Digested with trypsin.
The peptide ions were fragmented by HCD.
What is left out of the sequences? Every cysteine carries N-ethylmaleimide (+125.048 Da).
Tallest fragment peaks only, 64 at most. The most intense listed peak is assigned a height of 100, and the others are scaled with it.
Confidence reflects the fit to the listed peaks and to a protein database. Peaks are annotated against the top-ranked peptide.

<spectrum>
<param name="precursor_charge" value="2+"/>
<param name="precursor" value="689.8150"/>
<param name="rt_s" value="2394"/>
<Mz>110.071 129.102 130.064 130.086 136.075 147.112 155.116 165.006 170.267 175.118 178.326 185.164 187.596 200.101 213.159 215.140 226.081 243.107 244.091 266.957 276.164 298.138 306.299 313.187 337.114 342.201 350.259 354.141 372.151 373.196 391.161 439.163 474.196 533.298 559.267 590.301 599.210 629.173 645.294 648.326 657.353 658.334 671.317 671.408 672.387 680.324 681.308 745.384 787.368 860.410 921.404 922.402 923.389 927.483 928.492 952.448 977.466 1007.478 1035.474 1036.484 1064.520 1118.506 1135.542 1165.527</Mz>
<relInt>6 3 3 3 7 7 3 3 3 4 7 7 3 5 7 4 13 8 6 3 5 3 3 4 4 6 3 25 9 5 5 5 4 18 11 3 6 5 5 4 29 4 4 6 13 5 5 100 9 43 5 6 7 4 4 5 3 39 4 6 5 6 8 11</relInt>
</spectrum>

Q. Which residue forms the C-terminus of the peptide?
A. R (arginine).

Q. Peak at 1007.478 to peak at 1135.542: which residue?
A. Difference 128.064, in line with glutamine (Q) (residue mass 128.059).

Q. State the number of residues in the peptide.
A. The peptide has 12 residues.

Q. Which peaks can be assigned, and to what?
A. 175.118 y1 +R, 276.164 y2 +T, 533.298 y5 +SGI, 648.326 y6 +D, 745.384 y7 +P, 373.196 y7^2, 860.410 y8 +D, 1007.478 y9 +F, 1135.542 y10 +Q, 244.091 b2 +EN, 372.151 b3 +Q, 1118.506 y10-NH3, 559.267 y10-H2O^2, 226.081 b2-H2O, 354.141 b3-H2O, 681.308 prec-NH3^2, 215.140 internal IT, 243.107 internal NQ, 391.161 internal QFD

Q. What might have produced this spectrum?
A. ENQFDPDSGITR
Assignment confidence: 0.99

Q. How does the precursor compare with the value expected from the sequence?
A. The mass error is -0.5 ppm, as the calculated m/z is 689.8153.